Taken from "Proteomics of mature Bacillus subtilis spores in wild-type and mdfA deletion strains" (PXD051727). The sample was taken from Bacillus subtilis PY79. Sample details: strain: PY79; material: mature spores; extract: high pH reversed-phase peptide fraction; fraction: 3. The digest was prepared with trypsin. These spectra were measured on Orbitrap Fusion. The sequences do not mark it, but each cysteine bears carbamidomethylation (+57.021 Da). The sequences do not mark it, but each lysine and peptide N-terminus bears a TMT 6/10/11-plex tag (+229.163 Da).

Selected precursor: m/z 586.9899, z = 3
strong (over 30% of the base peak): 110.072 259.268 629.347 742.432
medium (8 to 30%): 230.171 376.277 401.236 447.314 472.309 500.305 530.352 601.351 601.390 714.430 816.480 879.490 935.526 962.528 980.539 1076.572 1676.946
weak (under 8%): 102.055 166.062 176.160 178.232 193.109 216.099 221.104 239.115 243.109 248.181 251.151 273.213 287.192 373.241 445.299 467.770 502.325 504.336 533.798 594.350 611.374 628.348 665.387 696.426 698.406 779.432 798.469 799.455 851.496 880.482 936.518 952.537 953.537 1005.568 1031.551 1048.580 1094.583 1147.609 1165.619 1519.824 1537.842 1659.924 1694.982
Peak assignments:
ion	m/z
y1 +K	376.277
y2 +A	447.314
y3 +M(+15.99)	594.350
y4 +A	665.387
y5 +N	779.432
y6 +T	880.482
b1 +G	287.192
b2 +N	401.236
b3 +V	500.305
b4 +E	629.347
b5 +I	742.432
b6 +H	879.490
b7 +T	980.539
b8 +N	1094.583
b9 +A	1165.619
y3-CH4SO	530.352
y4-CH4SO	601.390
y6-CH4SO	816.480
y7-CH4SO	953.537
b7-H2O	962.528
b8-H2O	1076.572
b9-H2O	1147.609
a2	373.241
a3	472.309
a4	601.351
a6	851.496
internal-TN	216.099
internal-HT-H2O	221.104
internal-HT	239.115
internal-IH	251.151
imm E	102.055
imm H	110.072
cleaved tag	230.171
Putative IDs:
  GNVEIHTNAM(+15.99)AK 99%
Mods: oxidation on M10
Elemental formula: C69[13C]8H129N19[15N]2O23S
Calculated monoisotopic mass: 1757.9500 Da
Share of listed intensity explained: 72%
Source protein: Dihydrolipoyl dehydrogenase (pdhD, P21880)
Position in protein: 231-242
Species: Bacillus subtilis
Neutral mass: 1757.948 Da
Order not fixed by the main ion series: none